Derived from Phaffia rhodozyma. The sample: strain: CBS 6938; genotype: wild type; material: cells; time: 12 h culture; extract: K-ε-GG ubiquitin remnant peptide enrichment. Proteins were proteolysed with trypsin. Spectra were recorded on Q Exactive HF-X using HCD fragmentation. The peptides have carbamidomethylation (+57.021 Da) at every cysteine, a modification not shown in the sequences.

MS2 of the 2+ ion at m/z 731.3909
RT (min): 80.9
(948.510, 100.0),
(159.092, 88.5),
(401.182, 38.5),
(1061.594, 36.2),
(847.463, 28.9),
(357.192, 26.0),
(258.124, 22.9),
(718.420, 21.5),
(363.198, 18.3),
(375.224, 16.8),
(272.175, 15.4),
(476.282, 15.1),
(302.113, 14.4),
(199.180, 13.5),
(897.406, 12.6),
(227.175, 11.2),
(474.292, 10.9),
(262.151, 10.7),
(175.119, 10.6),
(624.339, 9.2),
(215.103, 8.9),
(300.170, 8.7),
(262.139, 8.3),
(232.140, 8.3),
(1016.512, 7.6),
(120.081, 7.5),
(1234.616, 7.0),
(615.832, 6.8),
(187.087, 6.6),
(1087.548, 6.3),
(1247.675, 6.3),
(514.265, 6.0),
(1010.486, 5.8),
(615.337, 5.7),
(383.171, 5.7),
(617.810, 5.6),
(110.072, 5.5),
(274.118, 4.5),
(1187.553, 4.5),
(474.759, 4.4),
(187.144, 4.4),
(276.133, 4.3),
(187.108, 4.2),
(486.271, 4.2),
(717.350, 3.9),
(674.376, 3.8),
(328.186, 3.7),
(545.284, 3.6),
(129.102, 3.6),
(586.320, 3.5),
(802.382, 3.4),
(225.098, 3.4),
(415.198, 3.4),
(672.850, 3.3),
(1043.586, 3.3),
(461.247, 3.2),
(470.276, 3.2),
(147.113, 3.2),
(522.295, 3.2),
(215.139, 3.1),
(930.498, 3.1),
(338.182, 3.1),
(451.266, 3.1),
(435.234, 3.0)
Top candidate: VDWLTEK[+114.0429]LTSR [0.99]
Modifications: a diglycine remnant of ubiquitin on K7 | Formula: C64H104N18O21 | Calculated monoisotopic mass: 1460.7623 Da | Error: +3.4 ppm | Explained intensity: 68% | Organism: Phaffia rhodozyma | Measured neutral mass: 1460.767 Da | Order not shown by the fragments: V1-D2
Assignments:
- 159.092: imm W
- 175.119: y1
- 187.108: a2
- 187.144: int LT-CO
- 215.103: b2
- 215.139: int LT
- 262.151: y2
- 272.175: int WL-CO
- 274.118: int DW-CO
- 300.170: int WL
- 302.113: int DW
- 363.198: y3
- 383.171: b3-H2O
- 401.182: b3
- 415.198: int DWL
- 474.759: y7++
- 476.282: y4
- 486.271: a4
- 514.265: b4
- 522.295: y8-H2O++
- 586.320: int LTEK[+114.0429]
- 615.337: y9-H2O++
- 615.832: y9-NH3++
- 624.339: y9++
- 672.850: y10-H2O++
- 718.420: y5
- 847.463: y6
- 930.498: y7-H2O
- 948.510: y7
- 1043.586: y8-H2O
- 1061.594: y8
- 1247.675: y9